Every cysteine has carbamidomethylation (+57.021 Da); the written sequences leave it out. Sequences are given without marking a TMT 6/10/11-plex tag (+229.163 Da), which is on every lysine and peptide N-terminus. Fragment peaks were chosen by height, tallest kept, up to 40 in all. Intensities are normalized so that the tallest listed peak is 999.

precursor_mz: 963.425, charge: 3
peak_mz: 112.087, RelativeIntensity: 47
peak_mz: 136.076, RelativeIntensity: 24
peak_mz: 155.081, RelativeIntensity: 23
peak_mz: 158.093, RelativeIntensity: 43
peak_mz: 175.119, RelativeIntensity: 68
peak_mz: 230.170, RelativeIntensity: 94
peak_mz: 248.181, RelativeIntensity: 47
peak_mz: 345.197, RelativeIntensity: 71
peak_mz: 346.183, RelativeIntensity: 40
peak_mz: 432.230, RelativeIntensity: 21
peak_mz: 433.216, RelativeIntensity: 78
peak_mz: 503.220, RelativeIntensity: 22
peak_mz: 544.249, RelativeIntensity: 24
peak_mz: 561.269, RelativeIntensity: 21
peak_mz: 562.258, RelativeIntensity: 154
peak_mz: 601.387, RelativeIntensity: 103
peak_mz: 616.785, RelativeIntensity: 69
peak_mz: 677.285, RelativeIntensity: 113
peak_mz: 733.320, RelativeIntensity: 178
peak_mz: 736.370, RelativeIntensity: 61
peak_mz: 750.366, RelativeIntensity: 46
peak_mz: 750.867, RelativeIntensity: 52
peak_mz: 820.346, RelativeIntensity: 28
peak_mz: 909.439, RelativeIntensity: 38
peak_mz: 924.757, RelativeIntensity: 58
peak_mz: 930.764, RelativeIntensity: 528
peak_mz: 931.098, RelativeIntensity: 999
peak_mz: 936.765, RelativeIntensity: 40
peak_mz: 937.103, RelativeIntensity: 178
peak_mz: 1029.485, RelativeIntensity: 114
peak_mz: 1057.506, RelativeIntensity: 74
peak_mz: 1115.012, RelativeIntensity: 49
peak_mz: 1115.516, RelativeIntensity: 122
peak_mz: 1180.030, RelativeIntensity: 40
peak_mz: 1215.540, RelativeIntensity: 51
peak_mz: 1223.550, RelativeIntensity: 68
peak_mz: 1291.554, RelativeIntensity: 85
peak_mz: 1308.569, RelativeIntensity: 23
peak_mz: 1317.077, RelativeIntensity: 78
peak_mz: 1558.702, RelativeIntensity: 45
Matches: {"DSEGDSQGARPGLPYGLS[+79.9663]DDESGGGR": "very likely"}
Mods: phosphorylation on S18 | Calculated monoisotopic mass: 2887.2460 Da | Bonds covered: 12 of 25 | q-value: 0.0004 | Protein: Zinc finger protein 513 (Znf513, Q6PD29) | Location: 68-93
Identified fragments: prec-H3PO4+++ isotope = 931.098, prec-H3PO4+++ = 930.764, b5 = 733.320, y6 = 562.258, y23-H3PO4++ = 1115.516, y21-H3PO4++ = 1029.485, y7 = 677.285, cleaved tag = 230.170, y13-H3PO4 = 1291.554, y5 = 433.216, b19-H3PO4++ = 1057.506, b1 = 345.197, b10++ = 616.785, y1 = 175.119, y25-H3PO4++ = 1223.550, b13++ isotope = 750.867, b10-NH3 = 1215.540, b20-H3PO4++ = 1115.012, imm(R-NH3) = 112.087, b13++ = 750.366, y16-H3PO4 = 1558.702, y1-NH3 = 158.093, y4 = 346.183, y24-H3PO4++ = 1180.030, b6 = 820.346, imm(Y) = 136.076, y6-H2O = 544.249, PG internal = 155.081, b2 = 432.230, b3 = 561.269

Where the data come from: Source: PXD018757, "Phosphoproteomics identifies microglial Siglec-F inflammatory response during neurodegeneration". Derived from Mus musculus. The sample: method: TMT labelled, phosphopeptide enrichment, LC-MS/MS. Protease used: trypsin. Fragment ions were generated by HCD.